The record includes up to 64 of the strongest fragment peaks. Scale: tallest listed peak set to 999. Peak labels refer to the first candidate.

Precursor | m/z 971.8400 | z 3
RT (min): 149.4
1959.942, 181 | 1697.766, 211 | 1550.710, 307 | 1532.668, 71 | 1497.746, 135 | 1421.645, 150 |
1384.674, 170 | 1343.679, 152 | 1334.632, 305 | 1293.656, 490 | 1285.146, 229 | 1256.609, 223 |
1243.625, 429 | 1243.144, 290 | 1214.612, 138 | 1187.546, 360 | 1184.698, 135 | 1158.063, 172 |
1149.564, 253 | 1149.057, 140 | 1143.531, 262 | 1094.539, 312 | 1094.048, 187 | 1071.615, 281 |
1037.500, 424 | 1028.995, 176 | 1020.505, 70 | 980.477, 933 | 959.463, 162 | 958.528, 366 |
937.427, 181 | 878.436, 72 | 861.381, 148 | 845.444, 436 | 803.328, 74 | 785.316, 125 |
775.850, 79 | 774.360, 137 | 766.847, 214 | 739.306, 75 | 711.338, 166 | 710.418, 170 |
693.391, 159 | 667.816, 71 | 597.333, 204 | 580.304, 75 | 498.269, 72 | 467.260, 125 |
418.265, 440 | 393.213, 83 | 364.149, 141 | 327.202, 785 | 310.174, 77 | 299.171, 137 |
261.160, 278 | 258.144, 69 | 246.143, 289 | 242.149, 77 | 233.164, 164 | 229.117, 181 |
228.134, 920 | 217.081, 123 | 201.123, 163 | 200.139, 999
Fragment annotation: 200.139: a2, 201.123: y4-NH3++, 228.134: b2, 229.117: int. LD, 242.149: int. IQ, 258.144: y5-H2O++, 299.171: int. GIQ, 310.174: b3-NH3, 327.202: b3, 418.265: y4, 467.260: b5-H2O, 980.477: y9, 1028.995: y18-NH3++, 1037.500: y18++, 1094.048: y19++, 1143.531: y10, 1149.057: y20-H2O++, 1149.564: y20-NH3++, 1158.063: y20++, 1214.612: y21++, 1243.144: y22++, 1256.609: y11, 1285.146: y23-NH3++, 1293.656: y23++, 1384.674: y12, 1497.746: y13, 1959.942: y17
Possible peptides:
* NLVTGIQLNPNNHLQLYSC[Carbamidomethyl]SLDGTIK selected as M+1, probability 90%
Molecular formula: C126H206N36O41S | Calculated monoisotopic mass: 2911.4862 Da | Intensity explained: 55% | Protein: WD repeat-containing protein 75 (WDR75, Q8IWA0) | Position in protein: 58-83 | Precursor neutral mass: 2912.498 Da (M+1 peak)

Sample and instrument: The sample was obtained from Homo sapiens. Recorded for this sample: material: cultured cells; medium: RPMI 1640 with 10% fetal calf serum. Digestion was done with trypsin. Tandem mass spectra were obtained by HCD.